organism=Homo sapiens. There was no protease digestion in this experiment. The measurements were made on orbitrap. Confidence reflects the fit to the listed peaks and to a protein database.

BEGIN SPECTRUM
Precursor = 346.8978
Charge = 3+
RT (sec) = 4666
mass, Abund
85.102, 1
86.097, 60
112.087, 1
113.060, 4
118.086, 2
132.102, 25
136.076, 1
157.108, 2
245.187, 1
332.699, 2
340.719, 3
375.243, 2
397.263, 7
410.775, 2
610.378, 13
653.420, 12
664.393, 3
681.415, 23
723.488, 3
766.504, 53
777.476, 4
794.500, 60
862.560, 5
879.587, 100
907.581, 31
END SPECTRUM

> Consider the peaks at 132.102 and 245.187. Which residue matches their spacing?
The gap comes to 113.085. The residue that fits is leucine or isoleucine (L/I), residue mass 113.084.

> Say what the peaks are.
86.097 immonium L/I; 112.087 immonium R-NH3; 132.102 y1; 245.187 y2; 332.699 b6-NH3^2+; 610.378 b5; 653.420 a6; 664.393 b6-NH3; 681.415 b6; 766.504 a7; 777.476 b7-NH3; 794.500 b7; 879.587 a8; 907.581 b8

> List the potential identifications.
RPSLRALLL
Confidence: 90%
Other possibilities: SRPRLALLL, probability 5%

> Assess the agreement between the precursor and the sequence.
The calculated m/z is 346.8976, so the error is +0.6 ppm.